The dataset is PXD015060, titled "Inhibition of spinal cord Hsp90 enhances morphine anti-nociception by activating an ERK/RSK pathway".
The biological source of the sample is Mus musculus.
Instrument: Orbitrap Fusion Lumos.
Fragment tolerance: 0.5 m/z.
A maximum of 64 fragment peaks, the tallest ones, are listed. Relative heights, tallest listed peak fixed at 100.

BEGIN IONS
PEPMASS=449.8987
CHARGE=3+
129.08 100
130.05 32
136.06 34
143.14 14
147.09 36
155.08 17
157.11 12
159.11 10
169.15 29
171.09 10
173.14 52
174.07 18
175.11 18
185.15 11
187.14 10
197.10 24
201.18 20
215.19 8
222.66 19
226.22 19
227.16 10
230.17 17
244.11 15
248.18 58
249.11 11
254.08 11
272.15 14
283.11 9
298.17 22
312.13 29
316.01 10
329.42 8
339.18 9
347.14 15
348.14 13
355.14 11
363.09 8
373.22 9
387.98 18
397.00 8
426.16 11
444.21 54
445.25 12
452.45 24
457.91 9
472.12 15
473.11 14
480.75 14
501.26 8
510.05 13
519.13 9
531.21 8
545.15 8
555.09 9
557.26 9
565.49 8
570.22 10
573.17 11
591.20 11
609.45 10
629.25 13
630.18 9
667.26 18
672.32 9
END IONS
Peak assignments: y3 at 373.22; b5 at 591.20; y5 or b5-H2O at 573.17
Candidate peptides:
* EQADFAIEALAK[Acetyl] | moderate
* EQADFALEALAK[Acetyl] | very weak
* [Acetyl]-EQADFAIEALAK | very weak
Observed mass: 1346.674 Da